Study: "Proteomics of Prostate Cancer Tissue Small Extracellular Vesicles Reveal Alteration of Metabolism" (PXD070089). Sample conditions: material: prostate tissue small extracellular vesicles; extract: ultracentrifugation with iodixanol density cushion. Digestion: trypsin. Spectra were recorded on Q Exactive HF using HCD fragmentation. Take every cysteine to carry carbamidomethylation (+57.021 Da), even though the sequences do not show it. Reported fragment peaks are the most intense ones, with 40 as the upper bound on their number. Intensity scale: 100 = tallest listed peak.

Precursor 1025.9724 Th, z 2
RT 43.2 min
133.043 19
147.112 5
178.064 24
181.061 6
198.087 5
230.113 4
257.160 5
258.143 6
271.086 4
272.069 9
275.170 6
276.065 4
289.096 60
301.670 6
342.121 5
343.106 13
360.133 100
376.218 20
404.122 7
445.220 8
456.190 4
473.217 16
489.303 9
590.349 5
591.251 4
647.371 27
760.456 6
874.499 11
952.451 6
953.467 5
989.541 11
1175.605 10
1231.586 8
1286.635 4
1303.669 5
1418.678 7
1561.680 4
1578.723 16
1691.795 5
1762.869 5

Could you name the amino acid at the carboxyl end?
Lysine, written K.

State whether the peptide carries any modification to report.
No, none to report.

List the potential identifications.
CQAICDQWDNLGTLTQK
Assignment confidence: confident, 99%

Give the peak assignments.
a1 at 133.043; y1 at 147.112; internal TQ at 230.113; y2-H2O at 257.160; y2-NH3 at 258.143; b2-H2O at 271.086; b2-NH3 at 272.069; y2 at 275.170; internal CD at 276.065; b2 at 289.096; b3-H2O at 342.121; b3-NH3 at 343.106; b3 at 360.133; y3 at 376.218; internal CDQ at 404.122; a4 at 445.220; b4-NH3 at 456.190; b4 at 473.217; y4 at 489.303; y5 at 590.349; y6 at 647.371; y7 at 760.456; y8 at 874.499; y10 at 1175.605; y11-NH3 at 1286.635; y11 at 1303.669; y12 at 1418.678; y13-NH3 at 1561.680; y13 at 1578.723; y14 at 1691.795